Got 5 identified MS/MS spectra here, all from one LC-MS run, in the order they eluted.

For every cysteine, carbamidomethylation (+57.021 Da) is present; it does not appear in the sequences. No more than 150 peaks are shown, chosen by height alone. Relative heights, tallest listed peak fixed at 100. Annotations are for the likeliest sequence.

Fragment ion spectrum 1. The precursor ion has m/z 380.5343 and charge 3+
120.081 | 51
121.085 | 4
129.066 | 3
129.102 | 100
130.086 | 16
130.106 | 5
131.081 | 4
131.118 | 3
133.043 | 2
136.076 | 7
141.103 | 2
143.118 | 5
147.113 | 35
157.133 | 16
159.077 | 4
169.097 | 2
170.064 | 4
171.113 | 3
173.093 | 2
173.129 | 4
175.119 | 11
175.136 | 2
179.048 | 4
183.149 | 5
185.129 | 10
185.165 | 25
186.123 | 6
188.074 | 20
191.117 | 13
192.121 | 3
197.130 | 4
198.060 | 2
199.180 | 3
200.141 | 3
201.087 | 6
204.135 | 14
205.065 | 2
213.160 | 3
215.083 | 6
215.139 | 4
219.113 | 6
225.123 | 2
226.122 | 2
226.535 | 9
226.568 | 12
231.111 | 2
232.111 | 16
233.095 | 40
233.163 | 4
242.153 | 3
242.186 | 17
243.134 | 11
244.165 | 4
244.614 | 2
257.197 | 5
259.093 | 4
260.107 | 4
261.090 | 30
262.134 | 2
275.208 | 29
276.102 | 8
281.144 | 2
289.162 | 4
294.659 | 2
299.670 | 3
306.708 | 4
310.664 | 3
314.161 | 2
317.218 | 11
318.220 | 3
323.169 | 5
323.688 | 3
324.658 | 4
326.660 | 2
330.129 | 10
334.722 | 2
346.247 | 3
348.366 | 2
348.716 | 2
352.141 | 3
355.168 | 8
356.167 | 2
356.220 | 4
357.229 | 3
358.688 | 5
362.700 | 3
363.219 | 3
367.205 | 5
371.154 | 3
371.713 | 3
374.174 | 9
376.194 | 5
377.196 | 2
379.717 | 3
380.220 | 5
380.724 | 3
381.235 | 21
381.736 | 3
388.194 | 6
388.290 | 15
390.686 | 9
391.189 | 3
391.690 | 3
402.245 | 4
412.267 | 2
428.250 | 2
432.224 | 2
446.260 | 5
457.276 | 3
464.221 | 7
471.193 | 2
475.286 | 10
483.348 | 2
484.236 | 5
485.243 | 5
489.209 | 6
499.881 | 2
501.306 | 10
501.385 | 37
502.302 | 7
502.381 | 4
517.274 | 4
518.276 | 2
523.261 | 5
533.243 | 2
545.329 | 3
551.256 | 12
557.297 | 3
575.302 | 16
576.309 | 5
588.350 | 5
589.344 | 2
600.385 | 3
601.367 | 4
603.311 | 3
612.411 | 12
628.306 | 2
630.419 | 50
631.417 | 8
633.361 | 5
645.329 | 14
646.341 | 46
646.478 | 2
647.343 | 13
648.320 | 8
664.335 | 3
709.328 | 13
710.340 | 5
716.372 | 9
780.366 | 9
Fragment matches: 175.119 (y1 +R) | 326.660 (y5++) | 709.328 (y6 +G) | 355.168 (y6++) | 780.366 (y7 +A) | 390.686 (y7++) | 464.221 (y8++ +F) | 213.160 (b2 +VI) | 294.659 (y5-CH4SO++) | 645.329 (y6-CH4SO) | 323.169 (y6-CH4SO++) | 716.372 (y7-CH4SO) | 358.688 (y7-CH4SO++) | 432.224 (y8-CH4SO++) | 185.165 (a2) | 120.081 (imm. F) | 121.085 (imm. F isotope) | 391.189 (y7++ isotope)
Sequences that fit: {"VIFAGSDM[+15.9949]KR": "strong"}
Precursor mass error: +0.5 ppm; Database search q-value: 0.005; Protein: Dipeptidyl aminopeptidase/acylaminoacyl peptidase (Ferpe_1527, H9UDK2); Precursor neutral mass: 1138.581 Da

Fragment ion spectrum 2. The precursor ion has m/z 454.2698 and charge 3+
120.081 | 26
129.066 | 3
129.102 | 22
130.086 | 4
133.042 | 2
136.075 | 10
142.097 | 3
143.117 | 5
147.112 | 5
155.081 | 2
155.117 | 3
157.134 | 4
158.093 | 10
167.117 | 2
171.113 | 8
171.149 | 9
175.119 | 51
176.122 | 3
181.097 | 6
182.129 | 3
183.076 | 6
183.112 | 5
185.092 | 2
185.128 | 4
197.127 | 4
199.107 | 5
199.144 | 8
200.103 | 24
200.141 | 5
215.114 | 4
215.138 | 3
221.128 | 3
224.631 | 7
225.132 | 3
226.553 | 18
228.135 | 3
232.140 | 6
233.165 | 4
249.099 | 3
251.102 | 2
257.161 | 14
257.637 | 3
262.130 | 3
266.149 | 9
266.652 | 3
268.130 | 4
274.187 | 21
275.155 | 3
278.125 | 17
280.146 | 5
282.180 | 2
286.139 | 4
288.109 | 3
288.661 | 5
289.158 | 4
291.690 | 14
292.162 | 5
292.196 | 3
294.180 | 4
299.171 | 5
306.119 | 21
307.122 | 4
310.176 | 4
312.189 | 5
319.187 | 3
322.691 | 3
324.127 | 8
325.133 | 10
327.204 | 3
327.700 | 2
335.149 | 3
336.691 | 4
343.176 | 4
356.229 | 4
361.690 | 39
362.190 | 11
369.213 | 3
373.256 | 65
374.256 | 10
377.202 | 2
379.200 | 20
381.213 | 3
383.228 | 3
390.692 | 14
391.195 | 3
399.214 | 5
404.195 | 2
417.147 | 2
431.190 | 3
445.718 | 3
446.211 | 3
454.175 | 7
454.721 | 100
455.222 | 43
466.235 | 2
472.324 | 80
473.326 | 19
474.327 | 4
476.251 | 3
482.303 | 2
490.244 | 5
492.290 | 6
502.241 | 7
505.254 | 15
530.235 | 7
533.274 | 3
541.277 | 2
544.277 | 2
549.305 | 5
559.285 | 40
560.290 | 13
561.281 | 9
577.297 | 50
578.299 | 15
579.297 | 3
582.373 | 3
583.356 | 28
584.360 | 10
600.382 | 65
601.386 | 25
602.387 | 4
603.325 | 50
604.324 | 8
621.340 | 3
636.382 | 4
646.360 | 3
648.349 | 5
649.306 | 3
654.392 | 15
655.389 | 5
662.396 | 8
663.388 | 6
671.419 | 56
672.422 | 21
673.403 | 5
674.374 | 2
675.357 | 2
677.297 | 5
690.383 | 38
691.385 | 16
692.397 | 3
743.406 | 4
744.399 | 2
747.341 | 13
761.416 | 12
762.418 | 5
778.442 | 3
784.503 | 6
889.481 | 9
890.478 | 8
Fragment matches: 175.119 (y1 +R) | 274.187 (y2 +V) | 373.256 (y3 +V) | 472.324 (y4 +V) | 600.382 (y5 +Q) | 671.419 (y6 +A) | 784.503 (y7 +I) | 292.162 (b2 +KY) | 379.200 (b3 +S) | 476.251 (b4 +P) | 577.297 (b5 +T) | 690.383 (b6 +I) | 761.416 (b7 +A) | 381.213 (b7++) | 889.481 (b8 +Q) | 158.093 (y1-NH3) | 257.161 (y2-NH3) | 356.229 (y3-NH3) | 583.356 (y5-NH3) | 654.392 (y6-NH3) | 327.700 (y6-NH3++) | 181.097 (b3-H2O++) | 559.285 (b5-H2O) | 280.146 (b5-H2O++) | 336.691 (b6-H2O++) | 743.406 (b7-H2O) | 744.399 (b7-NH3) | 549.305 (a5) | 157.134 (internal IA-CO) | 171.113 (internal PT-CO) | 171.149 (internal VV-CO) | 185.092 (internal SP) | 185.128 (internal IA) | 197.127 (internal TI-H2O) | 199.107 (internal PT) | 199.144 (internal VV) | 200.103 (internal AQ) | 215.138 (internal TI) | 228.135 (internal QV) | 251.102 (internal YS) | 268.130 (internal SPT-H2O) | 286.139 (internal SPT) | 294.180 (internal PTI-H2O) | 299.171 (internal AQV) | 312.189 (internal PTI) | 327.204 (internal QVV) | 383.228 (internal PTIA) | 136.075 (imm. Y) | 176.122 (y1 isotope) | 374.256 (y3 isotope) | 473.326 (y4 isotope) | 474.327 (y4 2nd isotope) | 560.290 (b5-H2O isotope) | 578.299 (b5 isotope) | 584.360 (y5-NH3 isotope) | 601.386 (y5 isotope) | 602.387 (y5 2nd isotope) | 672.422 (y6 isotope) | 691.385 (b6 isotope) | 762.418 (b7 isotope) | 890.478 (b8 isotope)
Sequences that fit: {"KYSPTIAQVVVR": "very strong"}
Precursor mass error: +0.1 ppm; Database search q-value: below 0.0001; Protein: Zn-dependent protease-like protein (Ferpe_1909, H9UEL5); Precursor neutral mass: 1359.788 Da

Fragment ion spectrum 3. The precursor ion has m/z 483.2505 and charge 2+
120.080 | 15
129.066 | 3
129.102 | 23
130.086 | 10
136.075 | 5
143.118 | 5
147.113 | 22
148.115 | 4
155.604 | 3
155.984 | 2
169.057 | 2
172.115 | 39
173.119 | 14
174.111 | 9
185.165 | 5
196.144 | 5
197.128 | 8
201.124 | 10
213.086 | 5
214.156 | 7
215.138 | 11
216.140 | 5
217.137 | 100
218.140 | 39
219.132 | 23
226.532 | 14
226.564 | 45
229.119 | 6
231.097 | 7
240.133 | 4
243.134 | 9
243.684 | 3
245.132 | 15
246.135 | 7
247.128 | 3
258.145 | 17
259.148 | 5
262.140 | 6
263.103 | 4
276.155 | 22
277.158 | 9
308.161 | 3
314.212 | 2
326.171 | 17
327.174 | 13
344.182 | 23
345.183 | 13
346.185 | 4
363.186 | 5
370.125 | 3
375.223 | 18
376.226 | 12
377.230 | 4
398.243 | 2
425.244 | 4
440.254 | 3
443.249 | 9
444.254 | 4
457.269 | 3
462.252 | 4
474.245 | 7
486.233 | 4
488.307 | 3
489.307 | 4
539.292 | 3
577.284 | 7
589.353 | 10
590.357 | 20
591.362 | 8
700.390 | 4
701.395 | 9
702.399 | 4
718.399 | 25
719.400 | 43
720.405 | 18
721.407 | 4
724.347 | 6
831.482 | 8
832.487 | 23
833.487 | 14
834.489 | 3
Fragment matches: 147.113 (y1 +K) | 262.140 (y2 +D) | 363.186 (y3 +T) | 462.252 (y4 +V) | 577.284 (y5 +D) | 724.347 (y6 +F) | 129.102 (y1-H2O) | 130.086 (y1-NH3) | 486.233 (b4-H2O) | 214.156 (a2) | 474.245 (parent-H2O++) | 120.080 (imm. F) | 148.115 (y1 isotope)
Sequences that fit: {"QIFDVTDK": "strong"}
Precursor mass error: -0.1 ppm; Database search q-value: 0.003; Protein: Dipeptide epimerase (Ferpe_2005, H9UEW0); Precursor neutral mass: 964.486 Da
Apparently also in the isolation window: MLETLVEK, charge 2, m/z 481.76; its peaks: 245.132 (b2) | 276.155 (y2) | 375.223 (y3) | 488.307 (y4) | 589.353 (y5) | 718.399 (y6) | 831.482 (y7)

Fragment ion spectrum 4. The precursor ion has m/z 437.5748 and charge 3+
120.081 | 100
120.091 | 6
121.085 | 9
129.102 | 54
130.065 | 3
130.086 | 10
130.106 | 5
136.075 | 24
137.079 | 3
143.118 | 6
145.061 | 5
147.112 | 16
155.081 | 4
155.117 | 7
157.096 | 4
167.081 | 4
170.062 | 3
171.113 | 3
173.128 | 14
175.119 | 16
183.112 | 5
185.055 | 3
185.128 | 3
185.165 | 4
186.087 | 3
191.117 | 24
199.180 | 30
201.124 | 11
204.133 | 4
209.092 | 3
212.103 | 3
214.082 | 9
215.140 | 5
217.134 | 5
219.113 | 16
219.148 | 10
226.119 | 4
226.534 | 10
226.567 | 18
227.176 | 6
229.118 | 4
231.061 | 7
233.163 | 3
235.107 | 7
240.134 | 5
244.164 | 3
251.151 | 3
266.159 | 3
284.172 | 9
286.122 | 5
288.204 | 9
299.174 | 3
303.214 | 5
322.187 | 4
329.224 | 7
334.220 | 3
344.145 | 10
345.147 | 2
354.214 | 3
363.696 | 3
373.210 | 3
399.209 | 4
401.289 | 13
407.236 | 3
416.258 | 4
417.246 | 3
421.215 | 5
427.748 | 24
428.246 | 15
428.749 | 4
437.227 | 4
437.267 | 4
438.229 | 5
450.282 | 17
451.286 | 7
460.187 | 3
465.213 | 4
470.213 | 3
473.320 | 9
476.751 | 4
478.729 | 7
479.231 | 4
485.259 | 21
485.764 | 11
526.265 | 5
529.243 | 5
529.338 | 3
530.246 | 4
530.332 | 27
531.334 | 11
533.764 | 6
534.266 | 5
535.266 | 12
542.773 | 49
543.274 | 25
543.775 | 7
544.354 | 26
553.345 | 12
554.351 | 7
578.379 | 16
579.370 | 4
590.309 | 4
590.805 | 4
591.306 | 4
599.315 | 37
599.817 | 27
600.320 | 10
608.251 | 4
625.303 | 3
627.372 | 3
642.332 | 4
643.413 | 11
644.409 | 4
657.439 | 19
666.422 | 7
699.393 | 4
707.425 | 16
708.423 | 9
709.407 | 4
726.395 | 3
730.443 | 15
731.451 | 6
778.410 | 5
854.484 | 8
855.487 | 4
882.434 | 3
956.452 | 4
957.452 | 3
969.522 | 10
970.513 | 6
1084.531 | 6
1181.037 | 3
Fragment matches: 147.112 (y1 +K) | 303.214 (y2 +R) | 450.282 (y3 +F) | 578.379 (y4 +K) | 707.425 (y5 +E) | 354.214 (y5++) | 854.484 (y6 +F) | 427.748 (y6++) | 969.522 (y7 +D) | 485.259 (y7++) | 1084.531 (y8 +D) | 542.773 (y8++) | 599.315 (y9++ +L) | 227.176 (b2 +LL) | 129.102 (y1-H2O) | 130.086 (y1-NH3) | 217.134 (y3-NH3++) | 476.751 (y7-NH3++) | 533.764 (y8-H2O++) | 590.309 (y9-H2O++) | 590.805 (y9-NH3++) | 199.180 (a2) | 344.145 (internal LDD) | 120.081 (imm. F) | 121.085 (imm. F isotope) | 130.106 (y1-H2O isotope) | 345.147 (internal LDD isotope) | 428.246 (y6++ isotope) | 428.749 (y6++ 2nd isotope) | 451.286 (y3 isotope) | 485.764 (y7++ isotope) | 534.266 (y8-H2O++ isotope) | 543.274 (y8++ isotope) | 543.775 (y8++ 2nd isotope) | 591.306 (y9-NH3++ isotope) | 599.817 (y9++ isotope) | 600.320 (y9++ 2nd isotope) | 708.423 (y5 isotope) | 855.487 (y6 isotope)
Sequences that fit: {"LLDDFEKFRK": "very strong"}
Precursor mass error: -0.4 ppm; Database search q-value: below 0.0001; Protein: PpiC domain-containing protein (Ferpe_0049, H9U9L8); Precursor neutral mass: 1309.703 Da
Apparently also in the isolation window: GSSLEILR, charge 2, m/z 437.75; its peaks: 145.061 (b2) | 175.119 (y1) | 288.204 (y2) | 401.289 (y3) | 530.332 (y4) | 643.413 (y5) | 730.443 (y6)

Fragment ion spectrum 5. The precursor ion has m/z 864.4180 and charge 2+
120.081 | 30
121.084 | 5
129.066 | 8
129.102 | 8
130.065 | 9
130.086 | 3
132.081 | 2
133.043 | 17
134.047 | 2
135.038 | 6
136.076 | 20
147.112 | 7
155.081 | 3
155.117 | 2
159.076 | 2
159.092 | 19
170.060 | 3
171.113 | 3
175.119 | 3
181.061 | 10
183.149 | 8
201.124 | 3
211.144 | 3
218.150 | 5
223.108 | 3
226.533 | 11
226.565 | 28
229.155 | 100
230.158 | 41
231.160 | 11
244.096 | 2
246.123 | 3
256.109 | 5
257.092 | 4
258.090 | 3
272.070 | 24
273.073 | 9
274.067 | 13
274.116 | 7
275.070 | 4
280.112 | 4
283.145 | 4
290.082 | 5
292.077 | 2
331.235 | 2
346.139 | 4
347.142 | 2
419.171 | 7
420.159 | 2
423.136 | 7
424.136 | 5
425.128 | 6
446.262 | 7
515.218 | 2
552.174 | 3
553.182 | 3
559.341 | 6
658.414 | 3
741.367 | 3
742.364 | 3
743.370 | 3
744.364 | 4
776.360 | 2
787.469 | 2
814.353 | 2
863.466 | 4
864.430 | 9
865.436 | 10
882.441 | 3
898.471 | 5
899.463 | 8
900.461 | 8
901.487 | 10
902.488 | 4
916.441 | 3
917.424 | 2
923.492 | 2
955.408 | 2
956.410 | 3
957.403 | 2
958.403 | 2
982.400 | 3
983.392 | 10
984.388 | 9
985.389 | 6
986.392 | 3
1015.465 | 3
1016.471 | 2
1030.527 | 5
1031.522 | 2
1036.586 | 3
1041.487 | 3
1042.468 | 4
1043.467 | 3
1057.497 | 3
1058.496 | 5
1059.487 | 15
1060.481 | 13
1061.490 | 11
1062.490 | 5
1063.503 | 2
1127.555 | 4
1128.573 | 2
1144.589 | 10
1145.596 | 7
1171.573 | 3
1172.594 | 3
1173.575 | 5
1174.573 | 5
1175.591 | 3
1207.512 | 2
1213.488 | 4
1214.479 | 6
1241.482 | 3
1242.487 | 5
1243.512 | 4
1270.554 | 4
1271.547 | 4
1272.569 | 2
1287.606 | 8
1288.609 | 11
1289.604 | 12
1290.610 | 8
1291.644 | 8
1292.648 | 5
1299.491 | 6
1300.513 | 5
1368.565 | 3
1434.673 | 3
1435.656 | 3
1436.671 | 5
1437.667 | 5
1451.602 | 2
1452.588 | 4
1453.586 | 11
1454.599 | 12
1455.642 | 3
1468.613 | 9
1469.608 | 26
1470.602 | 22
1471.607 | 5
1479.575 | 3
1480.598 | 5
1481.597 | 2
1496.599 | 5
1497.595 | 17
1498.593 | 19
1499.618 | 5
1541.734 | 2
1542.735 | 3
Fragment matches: 147.112 (y1 +K) | 218.150 (y2 +A) | 331.235 (y3 +I) | 446.262 (y4 +D) | 559.341 (y5 +L) | 658.414 (y6 +V) | 787.469 (y7 +E) | 901.487 (y8 +N) | 1030.527 (y9 +E) | 1144.589 (y10 +N) | 1291.644 (y11 +F) | 1541.734 (y13 +SY) | 274.116 (b2 +WS) | 129.102 (y1-H2O) | 130.086 (y1-NH3) | 201.124 (y2-NH3) | 1127.555 (y10-NH3) | 256.109 (b2-H2O) | 419.171 (b3-H2O) | 246.123 (a2) | 120.081 (imm. F) | 136.076 (imm. Y) | 159.092 (imm. W) | 121.084 (imm. F isotope) | 902.488 (y8 isotope) | 1031.522 (y9 isotope) | 1145.596 (y10 isotope) | 1292.648 (y11 isotope) | 1542.735 (y13 isotope)
Sequences that fit: {"WSYFNENEVLDIAK": "very strong"}
Precursor mass error: +0.7 ppm; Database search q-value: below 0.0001; Protein: Family 31 glycosyl hydrolase, alpha-glucosidase (Ferpe_1831, H9UED9); Precursor neutral mass: 1726.821 Da

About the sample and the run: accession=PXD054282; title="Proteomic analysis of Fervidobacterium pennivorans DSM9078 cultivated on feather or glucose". The sample was prepared from Fervidobacterium pennivorans DSM 9078. Sample details: strain: DSM 9078; genome: CP003260. Protease used: trypsin. Note that the instrument was Orbitrap Exploris 480.